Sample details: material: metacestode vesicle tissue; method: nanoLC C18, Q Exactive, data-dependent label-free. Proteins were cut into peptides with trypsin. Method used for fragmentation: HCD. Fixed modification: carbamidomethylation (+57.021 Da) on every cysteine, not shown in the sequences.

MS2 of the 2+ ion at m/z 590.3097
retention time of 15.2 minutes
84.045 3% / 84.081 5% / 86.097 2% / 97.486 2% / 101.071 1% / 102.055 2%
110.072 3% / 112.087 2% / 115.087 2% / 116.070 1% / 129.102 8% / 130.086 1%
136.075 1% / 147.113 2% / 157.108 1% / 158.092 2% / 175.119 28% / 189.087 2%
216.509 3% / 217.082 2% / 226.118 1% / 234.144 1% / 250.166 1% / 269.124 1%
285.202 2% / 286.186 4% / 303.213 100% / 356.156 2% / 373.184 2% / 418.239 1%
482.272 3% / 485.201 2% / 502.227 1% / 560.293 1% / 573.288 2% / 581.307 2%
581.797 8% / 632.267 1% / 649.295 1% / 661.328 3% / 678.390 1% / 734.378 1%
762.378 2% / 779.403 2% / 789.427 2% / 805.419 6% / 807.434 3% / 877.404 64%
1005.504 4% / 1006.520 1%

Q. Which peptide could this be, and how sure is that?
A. SEREFIDKR - 0.99

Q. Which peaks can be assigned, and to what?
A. 84.045 Imm-E-H2O; 84.081 Imm-K-NH3; 86.097 Imm-L/I; 102.055 Imm-E; 112.087 Imm-R-NH3; 157.108 y1-H2O; 158.092 y1-NH3; 175.119 y1; 189.087 a2; 217.082 b2; 285.202 y2-H2O; 286.186 y2-NH3; 303.213 y2; 356.156 b3-NH3; 373.184 b3; 418.239 y3; 482.272 y7++; 485.201 b4-NH3; 502.227 b4; 581.307 precursor-H2O++; 581.797 precursor-NH3++; 632.267 b5-NH3; 649.295 b5; 678.390 y5; 734.378 a6; 762.378 b6; 789.427 y6-H2O; 807.434 y6; 877.404 b7; 1005.504 b8

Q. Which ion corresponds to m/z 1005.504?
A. That's b8 at m/z 1005.504, in other words the first 8 residues (SEREFIDK), charge 1+.